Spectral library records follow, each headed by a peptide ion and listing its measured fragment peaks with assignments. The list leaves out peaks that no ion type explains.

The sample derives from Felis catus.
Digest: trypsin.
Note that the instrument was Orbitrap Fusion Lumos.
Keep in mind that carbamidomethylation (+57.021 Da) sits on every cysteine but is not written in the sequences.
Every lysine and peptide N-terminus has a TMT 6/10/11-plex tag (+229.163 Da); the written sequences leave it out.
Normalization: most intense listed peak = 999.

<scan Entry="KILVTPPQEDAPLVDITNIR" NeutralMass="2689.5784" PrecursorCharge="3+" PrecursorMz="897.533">
<mzs>175.119 226.118 230.170 294.218 323.172 350.760 407.302 452.214 456.836 498.354 503.294 507.360 567.241 587.429 616.378 638.280 700.514 731.405 785.601 790.477 813.596 830.471 839.443 884.669 912.665 943.555 985.714 995.703 1013.712 1040.609 1111.645 1226.669 1355.711 1580.823 1677.888</mzs>
<intensities>136 133 185 75 88 206 872 93 589 412 134 909 344 363 432 133 276 290 113 220 307 297 710 113 687 94 146 123 701 999 516 235 176 304 177</intensities>
<ion>"y1" "int(PQ)" "whole tag" "b1++" "int(PPQ)" "b2++" "b3++" "int(PPQE)" "b4++" "b5-H2O++" "y4" "b5++" "int(PPQED)" "b1" "y5" "int(PPQEDA)" "b2" "y6" "a3" "b10++" "b3" "y7" "y15++" "a4" "b4" "y8" "a5" "b5-H2O" "b5" "y9" "y10" "y11" "y12" "y14" "y15"</ion>
</scan>
How sure: confident, 99%

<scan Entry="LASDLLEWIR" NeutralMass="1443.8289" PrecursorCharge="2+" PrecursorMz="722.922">
<mzs>112.087 158.092 159.091 175.119 230.170 271.177 272.176 288.202 298.118 300.170 315.259 316.129 316.149 343.254 386.295 387.187 414.291 457.255 474.282 501.324 603.325 616.350 716.411 729.434 829.492 842.517 943.565 971.560 1031.553 1102.588 1129.644 1157.640</mzs>
<intensities>51 93 621 702 999 198 147 84 42 54 353 44 49 430 44 42 203 128 519 76 65 941 74 642 597 323 47 842 115 271 42 73</intensities>
<ion>"imm(R-NH3)" "y1-NH3" "imm(W)" "y1" "whole tag" "y2-NH3" "int(WI-CO)" "y2" "int(EW-H2O)" "int(WI)" "a1" "int(EW)" "int(SDL)" "b1" "a2" "int(ASDL)" "b2" "y3-NH3" "y3" "b3" "y4" "b4" "y5" "b5" "y6" "b6" "a7" "b7" "y8" "y9" "a8" "b8"</ion>
</scan>
How sure: confident, 99%